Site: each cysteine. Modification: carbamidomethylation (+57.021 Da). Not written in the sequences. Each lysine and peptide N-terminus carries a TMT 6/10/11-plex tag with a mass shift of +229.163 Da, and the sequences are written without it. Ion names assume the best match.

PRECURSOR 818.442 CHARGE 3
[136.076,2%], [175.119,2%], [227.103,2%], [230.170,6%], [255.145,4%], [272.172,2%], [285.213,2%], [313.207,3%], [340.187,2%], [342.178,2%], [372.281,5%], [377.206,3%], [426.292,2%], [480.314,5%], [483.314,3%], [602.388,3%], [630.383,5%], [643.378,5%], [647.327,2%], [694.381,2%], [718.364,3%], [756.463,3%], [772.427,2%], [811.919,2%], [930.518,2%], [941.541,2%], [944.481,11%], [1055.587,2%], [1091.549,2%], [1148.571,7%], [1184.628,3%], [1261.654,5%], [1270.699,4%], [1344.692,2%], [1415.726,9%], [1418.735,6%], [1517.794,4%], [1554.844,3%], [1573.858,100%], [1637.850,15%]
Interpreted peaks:
mz,ion
175.119,y1
647.327,y5
718.364,y6
930.518,y8
480.314,b2
643.378,b3
756.463,b4
941.541,b6
1055.587,b7
1184.628,b8
811.919,y14-H2O++
136.076,imm Y
230.170,cleaved tag
Ranking: {"IHYIGQNEPELLVAHAYTR": "highly likely"}
Molecular formula: C109[13C]4H174N29[15N]O31
Calculated mass: 2452.3066 Da
Explained intensity: 16%
Cleavages seen: 10 of 18
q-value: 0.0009
Protein: Heme oxygenase 2 (HMOX2, P30519)
Residues: 138-156
Species: Homo sapiens
Stretches of unproven order: I1-H2, G5-Q6, P9-L11, L12-V13, H15-T18

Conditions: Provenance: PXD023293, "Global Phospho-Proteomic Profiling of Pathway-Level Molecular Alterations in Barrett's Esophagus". Species sampled: Homo sapiens. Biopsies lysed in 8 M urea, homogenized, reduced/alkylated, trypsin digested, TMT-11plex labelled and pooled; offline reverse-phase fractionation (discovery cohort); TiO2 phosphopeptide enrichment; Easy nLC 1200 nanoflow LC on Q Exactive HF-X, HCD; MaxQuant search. Recorded for this sample: material: esophageal biopsy; multiplexed: Barrett's esophagus, paired adjacent normal and non-Barrett's control biopsies. Digestion protease: trypsin. Acquired on Q Exactive HF-X. Charge deconvolution was applied to those fragments whose charge was readable.